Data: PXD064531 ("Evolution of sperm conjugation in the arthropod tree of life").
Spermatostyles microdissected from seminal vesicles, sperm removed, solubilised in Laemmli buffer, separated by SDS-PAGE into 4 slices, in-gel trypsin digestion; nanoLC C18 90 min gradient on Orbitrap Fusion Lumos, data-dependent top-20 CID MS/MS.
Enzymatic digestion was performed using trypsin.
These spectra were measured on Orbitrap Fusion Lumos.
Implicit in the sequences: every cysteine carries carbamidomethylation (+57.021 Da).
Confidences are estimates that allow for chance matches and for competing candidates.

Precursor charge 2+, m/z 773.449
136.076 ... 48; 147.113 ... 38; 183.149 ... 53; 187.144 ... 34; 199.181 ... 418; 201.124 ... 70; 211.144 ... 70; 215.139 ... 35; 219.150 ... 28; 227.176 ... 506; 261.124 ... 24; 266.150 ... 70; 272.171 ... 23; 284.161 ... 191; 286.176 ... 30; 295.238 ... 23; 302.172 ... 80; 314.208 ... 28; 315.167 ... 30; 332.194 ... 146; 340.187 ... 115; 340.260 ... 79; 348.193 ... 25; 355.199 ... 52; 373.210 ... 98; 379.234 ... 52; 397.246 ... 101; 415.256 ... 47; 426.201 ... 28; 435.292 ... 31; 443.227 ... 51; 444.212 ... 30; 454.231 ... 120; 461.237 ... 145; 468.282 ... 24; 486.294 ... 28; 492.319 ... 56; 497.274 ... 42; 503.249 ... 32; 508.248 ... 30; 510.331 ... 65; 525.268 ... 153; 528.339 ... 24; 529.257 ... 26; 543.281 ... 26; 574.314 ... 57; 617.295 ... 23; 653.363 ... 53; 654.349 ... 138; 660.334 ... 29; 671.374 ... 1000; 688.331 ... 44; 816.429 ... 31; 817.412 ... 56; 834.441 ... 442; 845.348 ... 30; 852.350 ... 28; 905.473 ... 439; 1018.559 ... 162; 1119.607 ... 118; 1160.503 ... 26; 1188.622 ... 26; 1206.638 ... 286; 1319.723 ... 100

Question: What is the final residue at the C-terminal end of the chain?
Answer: That is lysine (K).

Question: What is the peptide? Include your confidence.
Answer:
- LLISTIAYPLENAK: 99%

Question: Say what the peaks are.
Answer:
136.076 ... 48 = Imm-Y; 147.113 ... 38 = y1; 183.149 ... 53 = internal-PL-28; 187.144 ... 34 = internal-TI-28; 199.181 ... 418 = a2; 201.124 ... 70 = y2-17; 211.144 ... 70 = internal-PL; 215.139 ... 35 = internal-TI; 219.150 ... 28 = ?; 227.176 ... 506 = b2; 261.124 ... 24 = internal-YP; 266.150 ... 70 = ?; 272.171 ... 23 = ?; 284.161 ... 191 = internal-IST-18; 286.176 ... 30 = internal-TIA; 295.238 ... 23 = ?; 302.172 ... 80 = internal-IST; 314.208 ... 28 = internal-LIS; 315.167 ... 30 = y3-17; 332.194 ... 146 = y3; 340.187 ... 115 = internal-PLE; 340.260 ... 79 = b3; 348.193 ... 25 = internal-IAY; 355.199 ... 52 = ?; 373.210 ... 98 = internal-STIA; 379.234 ... 52 = ?; 397.246 ... 101 = ?; 415.256 ... 47 = internal-LIST; 426.201 ... 28 = ?; 435.292 ... 31 = ?; 443.227 ... 51 = y4-18; 444.212 ... 30 = y4-17; 454.231 ... 120 = internal-PLEN; 461.237 ... 145 = y4; 468.282 ... 24 = ?; 486.294 ... 28 = ?; 492.319 ... 56 = ?; 497.274 ... 42 = ?; 503.249 ... 32 = internal-YPLE; 508.248 ... 30 = ?; 510.331 ... 65 = b5-18; 525.268 ... 153 = internal-PLENA; 528.339 ... 24 = b5; 529.257 ... 26 = ?; 543.281 ... 26 = ?; 574.314 ... 57 = ?; 617.295 ... 23 = ?; 653.363 ... 53 = y6-18; 654.349 ... 138 = y6-17; 660.334 ... 29 = ?; 671.374 ... 1000 = y6; 688.331 ... 44 = ?; 816.429 ... 31 = y7-18; 817.412 ... 56 = y7-17; 834.441 ... 442 = y7; 845.348 ... 30 = ?; 852.350 ... 28 = ?; 905.473 ... 439 = y8; 1018.559 ... 162 = y9; 1119.607 ... 118 = y10; 1160.503 ... 26 = ?; 1188.622 ... 26 = y11-18; 1206.638 ... 286 = y11; 1319.723 ... 100 = y12

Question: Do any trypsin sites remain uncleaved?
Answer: Zero missed sites.

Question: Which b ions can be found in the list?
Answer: b2, b3 and b5.

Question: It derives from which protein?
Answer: Mitochondrial carrier protein (g.8262, A0A1B6GB83, Cuerna arida), residues 17 to 30.